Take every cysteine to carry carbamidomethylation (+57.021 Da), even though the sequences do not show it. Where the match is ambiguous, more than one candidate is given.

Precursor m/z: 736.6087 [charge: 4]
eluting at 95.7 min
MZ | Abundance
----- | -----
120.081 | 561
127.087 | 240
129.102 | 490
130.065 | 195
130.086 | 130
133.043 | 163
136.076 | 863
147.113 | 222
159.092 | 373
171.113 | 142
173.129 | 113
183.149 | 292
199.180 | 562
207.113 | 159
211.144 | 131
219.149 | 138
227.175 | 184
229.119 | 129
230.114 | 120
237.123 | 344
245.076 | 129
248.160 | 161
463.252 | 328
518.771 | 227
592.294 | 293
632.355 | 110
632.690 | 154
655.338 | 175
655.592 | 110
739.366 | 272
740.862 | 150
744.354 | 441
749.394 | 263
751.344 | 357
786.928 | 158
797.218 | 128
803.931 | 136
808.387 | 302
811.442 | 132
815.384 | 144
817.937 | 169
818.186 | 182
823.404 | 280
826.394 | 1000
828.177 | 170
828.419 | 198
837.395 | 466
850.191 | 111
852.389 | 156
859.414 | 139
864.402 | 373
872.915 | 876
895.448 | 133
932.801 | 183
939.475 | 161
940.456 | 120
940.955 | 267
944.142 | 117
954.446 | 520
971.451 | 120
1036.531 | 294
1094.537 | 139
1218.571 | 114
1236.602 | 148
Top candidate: TYQTVCRDVLHNWAYPLSFETGSAK
Confidence in the match: 90%
Modifications: only the fixed ones
Formula: C132H195N35O40S
Error: +1.2 ppm
Cleavages seen: 11 of 24
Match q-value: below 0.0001
Source protein: Translation initiation factor eIF2B subunit epsilon (LOC113508379, A0A7E5X1X5)
Residues: 275-299
Precursor neutral mass: 2942.406 Da
Residues the ladder does not order: T1-L10, H11-N12, T21-A24
Fragment matches: 147.113 y_1 +K, 463.252 y_5, 592.294 y_6 +E, 739.366 y_7 +F, 826.394 y_8 +S, 939.475 y_9 +L, 1036.531 y_10 +P, 518.771 y_10++, 1236.602 b_10, 744.354 b_12++ +HN, 837.395 b_13++ +W, 872.915 b_14++ +A, 954.446 b_15++ +Y, 129.102 y_1-H2O, 130.086 y_1-NH3, 808.387 y_8-H2O, 864.402 b_14-NH3++, 237.123 a_2, 183.149 internal PL-CO, 211.144 internal PL, 230.114 internal QT, 120.081 imm F, 133.043 imm C(cam), 136.076 imm Y, 159.092 imm W

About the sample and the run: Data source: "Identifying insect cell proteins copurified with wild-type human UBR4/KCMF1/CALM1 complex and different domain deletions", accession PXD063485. Sample organism: Trichoplusia ni. The enzyme used for digestion was trypsin. Setup: Orbitrap Exploris 480, HCD.